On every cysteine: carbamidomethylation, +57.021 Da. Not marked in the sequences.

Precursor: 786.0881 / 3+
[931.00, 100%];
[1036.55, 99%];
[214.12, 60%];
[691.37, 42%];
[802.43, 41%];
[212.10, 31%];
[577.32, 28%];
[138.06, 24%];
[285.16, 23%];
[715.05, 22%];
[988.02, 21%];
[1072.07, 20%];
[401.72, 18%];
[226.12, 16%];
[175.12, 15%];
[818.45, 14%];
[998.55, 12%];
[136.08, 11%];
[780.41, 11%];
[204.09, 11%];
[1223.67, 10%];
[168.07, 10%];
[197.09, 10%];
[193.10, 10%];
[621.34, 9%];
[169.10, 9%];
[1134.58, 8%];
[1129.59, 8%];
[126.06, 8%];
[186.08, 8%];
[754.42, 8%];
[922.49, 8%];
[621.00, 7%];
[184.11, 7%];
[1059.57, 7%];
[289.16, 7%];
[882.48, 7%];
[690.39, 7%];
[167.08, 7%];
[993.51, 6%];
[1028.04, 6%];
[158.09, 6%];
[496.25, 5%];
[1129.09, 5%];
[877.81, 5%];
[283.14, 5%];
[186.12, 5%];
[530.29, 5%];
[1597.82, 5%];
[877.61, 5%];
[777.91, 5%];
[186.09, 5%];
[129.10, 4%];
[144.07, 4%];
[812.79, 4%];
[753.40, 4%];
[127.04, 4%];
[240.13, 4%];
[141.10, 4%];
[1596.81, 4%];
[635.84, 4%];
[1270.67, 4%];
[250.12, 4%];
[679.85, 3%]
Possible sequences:
1) VNAPNPQQQRPGAPVPQPPAHR (0.99)
Modifications: none; Calculated monoisotopic mass: 2355.2308 Da; Error: +4.9 ppm; Explained intensity: 79%; Backbone bonds with an ion: 14 of 21; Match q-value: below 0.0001; Measured neutral mass: 2355.242 Da; Order not shown by the fragments: P11-A13, P14-V15, P16-Q17, P18-H21
What each peak is: y17++ 931.00, y19++ 1036.55, b2 214.12, y19+++ 691.37, y7 802.43, PN internal 212.10, y5 577.32, b3 285.16, y20+++ 715.05, y18++ 988.02, y20++ 1072.07, y7++ 401.72, PQ internal 226.12, y1 175.12, y15++ 818.45, y9 998.55, p-NH3+++ 780.41, y12 1223.67, b2-NH3 197.09, AP internal 169.10, y21++ M+1 1129.59, y14++ 754.42, y17-NH3++ 922.49, PN-CO internal 184.11, y5++ 289.16, y16++ 882.48, y13++ 690.39, y19-NH3++ 1028.04, y1-NH3 158.09, b5 496.25, y21++ 1129.09, NAP internal 283.14, a2 186.12, b15++ 777.91, NA internal 186.09, AP-CO internal 141.10, b13++ 679.85

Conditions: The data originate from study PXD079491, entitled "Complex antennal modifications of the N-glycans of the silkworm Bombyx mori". The analysed material came from Bombyx mori. Sample conditions: extract: HILIC glycopeptide enrichment, trypsin in-solution digest. Proteins were proteolysed with trypsin. How were the spectra acquired? On Q Exactive HF, using HCD.